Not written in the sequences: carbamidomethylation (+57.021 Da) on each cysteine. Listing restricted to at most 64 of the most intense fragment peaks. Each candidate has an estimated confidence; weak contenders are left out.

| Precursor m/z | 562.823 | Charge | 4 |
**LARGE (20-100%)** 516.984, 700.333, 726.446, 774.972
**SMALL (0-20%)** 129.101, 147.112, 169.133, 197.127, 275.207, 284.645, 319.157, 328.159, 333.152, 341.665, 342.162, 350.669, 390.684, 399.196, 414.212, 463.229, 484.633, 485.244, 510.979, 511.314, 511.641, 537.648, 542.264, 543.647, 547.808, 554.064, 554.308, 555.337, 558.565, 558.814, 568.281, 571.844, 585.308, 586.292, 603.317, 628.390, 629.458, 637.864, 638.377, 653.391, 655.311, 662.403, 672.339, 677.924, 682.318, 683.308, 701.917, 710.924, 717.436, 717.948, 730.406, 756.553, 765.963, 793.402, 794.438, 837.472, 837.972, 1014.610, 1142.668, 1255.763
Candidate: QREATNPPVIQEEKPKKKK (very high)
Explained intensity: 77%; Backbone bonds with an ion: 10 of 18; Protein match: Protein disulfide-isomerase A3 (PDIA3, P30101); Protein positions: 481-499
Fragment assignments: 129.101 -> y1-H2O, 147.112 -> y1, 169.133 -> internal PV-CO, 197.127 -> internal PV, 275.207 -> y2, 284.645 -> b5-H2O²⁺, 341.665 -> b6-H2O²⁺, 342.162 -> b6-NH3²⁺, 350.669 -> b6²⁺, 390.684 -> b7-NH3²⁺, 399.196 -> b7²⁺, 414.212 -> b3, 484.633 -> y12³⁺, 485.244 -> b4, 516.984 -> y13³⁺, 558.565 -> p-NH3⁴⁺, 558.814 -> p-NH3⁴⁺ iso1, 568.281 -> b5-H2O, 571.844 -> y9²⁺, 586.292 -> b5, 628.390 -> y10²⁺, 672.339 -> a6, 677.924 -> y11²⁺, 682.318 -> b6-H2O, 683.308 -> b6-NH3, 700.333 -> b6, 717.436 -> y12-H2O²⁺, 726.446 -> y12²⁺, 765.963 -> y13-H2O²⁺, 774.972 -> y13²⁺, 1142.668 -> y9, 1255.763 -> y10

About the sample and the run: The specimen is from Homo sapiens. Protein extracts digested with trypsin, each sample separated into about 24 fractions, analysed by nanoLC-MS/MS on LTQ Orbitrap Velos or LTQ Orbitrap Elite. Fragmentation type: HCD.